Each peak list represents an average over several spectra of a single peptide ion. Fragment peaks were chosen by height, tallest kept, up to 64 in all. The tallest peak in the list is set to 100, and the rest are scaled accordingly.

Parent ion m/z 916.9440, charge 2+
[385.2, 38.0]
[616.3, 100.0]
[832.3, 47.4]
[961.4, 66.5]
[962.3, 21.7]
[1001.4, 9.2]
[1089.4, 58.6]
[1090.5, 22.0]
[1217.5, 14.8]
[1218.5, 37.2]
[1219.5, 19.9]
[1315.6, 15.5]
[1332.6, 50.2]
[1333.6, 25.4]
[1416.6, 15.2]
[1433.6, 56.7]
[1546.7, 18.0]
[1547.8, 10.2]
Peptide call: NATLTNEKETDAC(+57.02)PIR
Estimated probability: 0.99
Runners-up: nothing close
Modified residues: carbamidomethylation on C13
Molecular formula: C74H125N23O29S
Theoretical neutral mass: 1831.8734 Da
Cleavages seen: 9 of 15
Order not fixed by the main ion series: N1-T3, T10-D11, A12-C13, P14-R16
Peak annotations:
[385.2, 38.0] y3
[616.3, 100.0] y5
[832.3, 47.4] y7
[961.4, 66.5] y8
[962.3, 21.7] y8 M+1
[1001.4, 9.2] b9
[1089.4, 58.6] y9
[1090.5, 22.0] y9 M+1
[1217.5, 14.8] b11
[1218.5, 37.2] y10
[1219.5, 19.9] y10 M+1
[1315.6, 15.5] y11-17
[1332.6, 50.2] y11
[1333.6, 25.4] y11 M+1
[1416.6, 15.2] y12-17
[1433.6, 56.7] y12
[1546.7, 18.0] y13
[1547.8, 10.2] y13 M+1

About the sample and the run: The origin of the sample is Zea mays. Precursor fragmentation: HCD. Fragments were measured at unit resolution, so match them within 0.5 m/z.